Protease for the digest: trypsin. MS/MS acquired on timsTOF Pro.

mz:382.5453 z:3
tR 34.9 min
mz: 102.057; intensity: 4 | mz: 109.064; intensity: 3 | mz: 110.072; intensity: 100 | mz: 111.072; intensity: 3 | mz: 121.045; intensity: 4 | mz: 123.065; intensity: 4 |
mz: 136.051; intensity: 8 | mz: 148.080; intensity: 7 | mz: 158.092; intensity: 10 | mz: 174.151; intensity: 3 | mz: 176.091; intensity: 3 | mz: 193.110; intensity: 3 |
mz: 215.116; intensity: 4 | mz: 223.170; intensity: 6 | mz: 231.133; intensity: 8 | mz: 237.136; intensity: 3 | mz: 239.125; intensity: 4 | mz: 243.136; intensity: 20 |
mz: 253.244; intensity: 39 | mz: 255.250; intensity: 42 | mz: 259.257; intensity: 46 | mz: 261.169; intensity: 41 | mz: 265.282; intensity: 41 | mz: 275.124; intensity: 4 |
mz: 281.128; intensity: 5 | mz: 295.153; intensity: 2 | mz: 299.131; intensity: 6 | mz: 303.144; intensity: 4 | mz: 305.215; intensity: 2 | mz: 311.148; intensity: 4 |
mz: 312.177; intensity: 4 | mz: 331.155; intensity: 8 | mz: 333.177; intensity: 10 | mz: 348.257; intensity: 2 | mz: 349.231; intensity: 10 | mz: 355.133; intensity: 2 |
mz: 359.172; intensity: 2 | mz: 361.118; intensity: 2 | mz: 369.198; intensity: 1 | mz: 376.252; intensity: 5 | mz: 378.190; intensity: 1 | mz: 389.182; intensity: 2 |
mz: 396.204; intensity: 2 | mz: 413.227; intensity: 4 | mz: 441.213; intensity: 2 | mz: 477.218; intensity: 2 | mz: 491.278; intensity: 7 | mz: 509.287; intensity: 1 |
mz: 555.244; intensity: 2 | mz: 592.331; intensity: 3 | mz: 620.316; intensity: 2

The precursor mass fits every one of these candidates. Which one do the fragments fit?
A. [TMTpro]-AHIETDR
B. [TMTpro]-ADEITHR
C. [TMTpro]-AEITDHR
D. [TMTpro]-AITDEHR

The answer is B, [TMTpro]-ADEITHR.

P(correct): 0.95
Explained peaks: {"110.072": "imm H", "148.080": "y(2)-NH3²⁺", "158.092": "y(1)-NH3", "295.153": "y(2)-NH3", "305.215": "cleaved tag", "312.177": "y(2)", "348.257": "a(1)", "376.252": "b(1)", "396.204": "y(3)-NH3", "413.227": "y(3)", "491.278": "b(2)", "509.287": "y(4)-NH3", "592.331": "a(3)", "620.316": "b(3)"}